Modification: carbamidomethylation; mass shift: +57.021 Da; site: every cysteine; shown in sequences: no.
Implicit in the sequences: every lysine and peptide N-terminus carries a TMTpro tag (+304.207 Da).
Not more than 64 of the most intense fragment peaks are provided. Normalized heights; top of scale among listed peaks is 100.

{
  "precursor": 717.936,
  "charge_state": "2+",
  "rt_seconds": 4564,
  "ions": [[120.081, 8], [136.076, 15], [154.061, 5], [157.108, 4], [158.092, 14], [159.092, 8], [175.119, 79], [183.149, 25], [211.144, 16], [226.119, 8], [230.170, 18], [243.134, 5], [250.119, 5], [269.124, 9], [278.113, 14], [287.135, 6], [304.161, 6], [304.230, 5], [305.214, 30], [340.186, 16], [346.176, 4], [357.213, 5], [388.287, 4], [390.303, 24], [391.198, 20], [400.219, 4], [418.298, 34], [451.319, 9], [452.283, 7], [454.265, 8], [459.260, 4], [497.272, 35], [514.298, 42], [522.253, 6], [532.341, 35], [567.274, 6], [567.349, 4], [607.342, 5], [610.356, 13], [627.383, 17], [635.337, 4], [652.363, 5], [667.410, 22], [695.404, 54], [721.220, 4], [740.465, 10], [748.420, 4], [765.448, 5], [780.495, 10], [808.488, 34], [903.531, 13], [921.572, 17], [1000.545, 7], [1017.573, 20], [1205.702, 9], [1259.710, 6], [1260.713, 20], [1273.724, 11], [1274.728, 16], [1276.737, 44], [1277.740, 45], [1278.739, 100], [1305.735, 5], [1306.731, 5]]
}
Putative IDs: {"LNYILPLER": "99%"}
Elemental formula: C61[13C]7H112N14[15N]2O17
Monoisotopic mass: 1433.8567 Da
Share of listed intensity explained: 61%
Bond coverage: 7 of 8
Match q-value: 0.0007
Protein match: ATP-binding cassette, subfamily A (ABC1), member 8a (Abca8a, D3ZCF8)
Residues: 750-758
Species: Rattus norvegicus
What each peak is: y1 175.12 | y2 304.16 | y4 514.30 | y5 627.38 | y6 740.47 | y7 903.53 | y8 1017.57 | b1 418.30 | b2 532.34 | b3 695.40 | b4 808.49 | b5 921.57 | y1-H2O 157.11 | y1-NH3 158.09 | y2-NH3 287.14 | y3-NH3 400.22 | y4-NH3 497.27 | y5-NH3 610.36 | y8-NH3 1000.55 | a1 390.30 | a3 667.41 | a4 780.50 | LP-CO internal 183.15 | LP internal 211.14 | LE internal 243.13 | NY-CO internal 250.12 | NY internal 278.11 | PLE internal 340.19 | NYI internal 391.20 | Imm-Y 136.08 | tag ion 305.21

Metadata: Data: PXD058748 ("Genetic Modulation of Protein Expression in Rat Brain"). Taxon: Rattus norvegicus. Digest: trypsin. Acquisition: HCD on Orbitrap Fusion.